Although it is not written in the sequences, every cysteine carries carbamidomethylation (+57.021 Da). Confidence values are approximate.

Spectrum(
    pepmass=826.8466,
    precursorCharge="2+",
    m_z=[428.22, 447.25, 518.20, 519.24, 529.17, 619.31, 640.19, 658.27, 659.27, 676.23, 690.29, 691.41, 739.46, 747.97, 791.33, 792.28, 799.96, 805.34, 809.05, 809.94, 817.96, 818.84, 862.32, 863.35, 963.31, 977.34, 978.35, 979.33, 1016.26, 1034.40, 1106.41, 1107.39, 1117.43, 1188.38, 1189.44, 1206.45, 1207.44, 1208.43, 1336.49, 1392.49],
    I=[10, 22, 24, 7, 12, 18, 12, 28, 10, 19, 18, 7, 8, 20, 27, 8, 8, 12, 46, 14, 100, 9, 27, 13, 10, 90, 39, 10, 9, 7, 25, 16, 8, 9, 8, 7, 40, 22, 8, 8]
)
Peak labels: 447.25: y4 | 518.20: y5 | 619.31: y6 | 690.29: y7 | 805.34: y8 | 862.32: y9 | 977.34: y10 | 1106.41: y11 | 1207.44: y12 | 1336.49: y13 | 747.97: y15^2 | 676.23: b7 | 963.31: b10 | 1034.40: b11 | 1206.45: b13 | 1392.49: b15 | 428.22: b5-H2O | 529.17: b6-H2O | 658.27: b7-H2O | 1016.26: b11-H2O | 1117.43: b12-H2O | 1188.38: b13-H2O | 791.33: b8 or y16^2 | 817.96: p-H2O^2 | 659.27: b7-H2O M+1 | 691.41: y7 M+1 | 863.35: y9 M+1 | 978.35: y10 M+1 | 1107.39: y11 M+1 | 1208.43: y12 M+1
Possible identities: {"ASGTETEN(deam)GDATAGENK": "95%"}
Molecular formula: C63H101N19O33 | Explained intensity: 84% | Bond coverage: 12 of 16 | Protein match: XK-related protein (CGI_10026220, K1QE53) | Protein's organism: Magallana gigas | Observed mass: 1651.679 Da

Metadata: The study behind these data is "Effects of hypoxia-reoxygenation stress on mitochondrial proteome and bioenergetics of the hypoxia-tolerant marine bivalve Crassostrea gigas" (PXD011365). The sample material stems from Magallana gigas. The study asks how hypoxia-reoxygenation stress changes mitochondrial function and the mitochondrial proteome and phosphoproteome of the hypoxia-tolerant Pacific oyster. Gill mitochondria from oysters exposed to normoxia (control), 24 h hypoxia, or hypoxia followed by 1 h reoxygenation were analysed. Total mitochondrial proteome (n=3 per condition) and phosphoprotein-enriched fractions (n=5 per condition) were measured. Experimental condition: material: gill mitochondria; extract: phosphoprotein-enriched mitochondrial proteins. Digest: trypsin. Fragment masses are of low resolution, good to about 0.5 m/z.